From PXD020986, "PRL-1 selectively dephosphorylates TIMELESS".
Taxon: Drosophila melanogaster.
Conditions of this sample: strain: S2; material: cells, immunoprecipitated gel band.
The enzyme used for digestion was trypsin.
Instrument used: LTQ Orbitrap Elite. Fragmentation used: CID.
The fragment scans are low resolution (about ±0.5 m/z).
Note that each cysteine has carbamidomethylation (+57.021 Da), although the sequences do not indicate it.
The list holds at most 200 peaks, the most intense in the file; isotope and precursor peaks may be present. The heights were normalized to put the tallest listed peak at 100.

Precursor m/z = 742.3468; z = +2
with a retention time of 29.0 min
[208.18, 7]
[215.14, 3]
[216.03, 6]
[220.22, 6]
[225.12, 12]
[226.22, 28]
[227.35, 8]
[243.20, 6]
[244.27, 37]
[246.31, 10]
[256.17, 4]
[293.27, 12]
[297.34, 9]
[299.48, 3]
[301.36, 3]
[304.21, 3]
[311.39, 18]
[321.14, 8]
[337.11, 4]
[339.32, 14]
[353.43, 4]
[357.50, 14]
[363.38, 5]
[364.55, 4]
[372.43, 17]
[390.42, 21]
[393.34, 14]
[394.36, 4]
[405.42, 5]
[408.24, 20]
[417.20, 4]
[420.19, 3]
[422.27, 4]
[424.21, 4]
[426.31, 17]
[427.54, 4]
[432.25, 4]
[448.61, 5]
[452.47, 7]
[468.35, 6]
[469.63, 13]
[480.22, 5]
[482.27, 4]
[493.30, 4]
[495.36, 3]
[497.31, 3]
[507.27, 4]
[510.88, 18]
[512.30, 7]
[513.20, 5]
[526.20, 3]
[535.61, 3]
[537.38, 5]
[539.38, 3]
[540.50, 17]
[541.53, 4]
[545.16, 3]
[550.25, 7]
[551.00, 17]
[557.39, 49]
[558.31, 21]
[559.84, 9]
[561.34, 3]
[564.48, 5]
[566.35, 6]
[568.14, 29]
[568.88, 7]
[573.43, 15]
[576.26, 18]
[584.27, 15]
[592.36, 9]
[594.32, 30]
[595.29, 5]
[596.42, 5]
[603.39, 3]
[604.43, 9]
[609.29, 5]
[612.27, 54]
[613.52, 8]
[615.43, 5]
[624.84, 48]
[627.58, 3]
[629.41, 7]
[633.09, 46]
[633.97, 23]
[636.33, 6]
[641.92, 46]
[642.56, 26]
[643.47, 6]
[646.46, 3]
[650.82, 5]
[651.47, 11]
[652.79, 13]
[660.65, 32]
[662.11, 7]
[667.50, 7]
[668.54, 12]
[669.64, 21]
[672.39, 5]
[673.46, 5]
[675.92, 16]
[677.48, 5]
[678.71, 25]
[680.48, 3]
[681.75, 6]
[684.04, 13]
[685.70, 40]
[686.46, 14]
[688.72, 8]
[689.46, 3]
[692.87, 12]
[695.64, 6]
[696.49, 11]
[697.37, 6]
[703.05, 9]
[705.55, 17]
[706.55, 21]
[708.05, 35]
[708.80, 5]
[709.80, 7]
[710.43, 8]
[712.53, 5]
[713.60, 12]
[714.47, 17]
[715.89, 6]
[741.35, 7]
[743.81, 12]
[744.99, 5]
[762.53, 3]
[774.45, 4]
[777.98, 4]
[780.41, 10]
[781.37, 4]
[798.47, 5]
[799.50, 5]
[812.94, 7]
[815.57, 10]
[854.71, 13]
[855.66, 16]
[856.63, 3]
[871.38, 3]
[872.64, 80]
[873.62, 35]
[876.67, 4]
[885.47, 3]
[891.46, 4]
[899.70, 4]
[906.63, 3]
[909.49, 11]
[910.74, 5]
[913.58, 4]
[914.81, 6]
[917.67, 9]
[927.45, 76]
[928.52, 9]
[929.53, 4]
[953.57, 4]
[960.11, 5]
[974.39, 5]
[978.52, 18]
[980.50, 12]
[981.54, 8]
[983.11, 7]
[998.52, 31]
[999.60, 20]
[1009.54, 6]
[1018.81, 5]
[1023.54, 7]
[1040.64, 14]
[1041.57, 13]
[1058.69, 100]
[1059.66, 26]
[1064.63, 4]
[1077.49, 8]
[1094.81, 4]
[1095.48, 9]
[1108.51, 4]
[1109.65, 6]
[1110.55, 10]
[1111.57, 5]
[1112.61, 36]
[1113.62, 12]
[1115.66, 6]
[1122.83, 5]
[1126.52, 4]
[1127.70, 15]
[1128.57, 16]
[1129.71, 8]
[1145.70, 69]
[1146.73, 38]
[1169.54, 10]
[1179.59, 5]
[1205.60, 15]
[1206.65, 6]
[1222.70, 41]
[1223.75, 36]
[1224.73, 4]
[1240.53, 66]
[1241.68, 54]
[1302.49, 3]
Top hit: GGSHSWEGEANKPK, very high
Formula: C63H94N20O22 | Theoretical neutral mass: 1482.6852 Da | Intensity explained: 48% | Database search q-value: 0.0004 | Precursor neutral mass: 1482.679 Da | Stretches of unproven order: E7-G8, P13-K14
Peak annotations: 226.22 y2-H2O, 244.27 y2, 321.14 b4-H2O, 339.32 b4, 372.43 y3, 408.24 b5-H2O, 426.31 b5, 540.50 y5-NH3, 541.53 y5-NH3 iso1, 557.39 y5, 558.31 y5 iso1, 573.43 y10^2, 584.27 a6, 594.32 b6-H2O, 595.29 b6-H2O iso1, 612.27 b6, 641.92 y11^2, 668.54 y6-H2O, 685.70 y12^2, 780.41 b8-H2O, 781.37 b8-H2O iso1, 798.47 b8, 872.64 y8, 873.62 y8 iso1, 909.49 b9-H2O, 927.45 b9, 928.52 b9 iso1, 980.50 b10-H2O, 981.54 b10-H2O iso1, 998.52 b10, 999.60 b10 iso1, 1040.64 y9-H2O, 1058.69 y9, 1059.66 y9 iso1, 1095.48 b11-NH3, 1112.61 b11, 1113.62 b11 iso1, 1145.70 y10, 1146.73 y10 iso1, 1222.70 b12-H2O, 1223.75 b12-H2O iso1, 1240.53 b12, 1241.68 b12 iso1